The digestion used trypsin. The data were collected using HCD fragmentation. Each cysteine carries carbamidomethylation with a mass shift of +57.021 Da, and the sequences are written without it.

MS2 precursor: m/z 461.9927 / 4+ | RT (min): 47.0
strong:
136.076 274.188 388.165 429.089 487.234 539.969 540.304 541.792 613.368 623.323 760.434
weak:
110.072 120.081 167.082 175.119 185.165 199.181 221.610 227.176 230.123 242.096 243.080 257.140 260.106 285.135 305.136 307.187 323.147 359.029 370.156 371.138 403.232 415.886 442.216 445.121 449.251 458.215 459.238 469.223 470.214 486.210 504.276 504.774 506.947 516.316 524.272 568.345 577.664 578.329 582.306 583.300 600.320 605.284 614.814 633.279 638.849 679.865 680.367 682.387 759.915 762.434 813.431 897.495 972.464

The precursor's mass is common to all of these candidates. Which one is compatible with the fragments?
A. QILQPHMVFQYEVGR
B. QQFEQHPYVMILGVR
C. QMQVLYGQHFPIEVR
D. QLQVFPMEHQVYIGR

Option C, QMQVLYGQHFPIEVR. In terms of matched b and y ions, the counts are 2 for A, 2 for B, 17 for C and 1 for D.

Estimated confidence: secure, 99%
Marked peaks: 110.072: imm H, 120.081: imm F, 136.076: imm Y, 175.119: y1, 242.096: b2-18, 243.080: b2-17, 257.140: int. HF-28, 260.106: b2, 274.188: y2, 285.135: int. HF, 307.187: y5^2, 323.147: int. GQH, 370.156: b3-18, 371.138: b3-17, 388.165: b3, 403.232: y3, 415.886: y10^3, 449.251: y7^2, 459.238: a4, 469.223: b4-18, 470.214: int. GQHF, 486.210: int. YGQH, 487.234: b4, 504.276: y8-18^2, 504.774: y8-18^2 iso1, 516.316: y4, 541.792: y9^2, 582.306: b5-18, 600.320: b5, 613.368: y5, 614.814: y10-17^2, 623.323: y10^2, 679.865: y11^2, 680.367: y11^2 iso1, 760.434: y6, 897.495: y7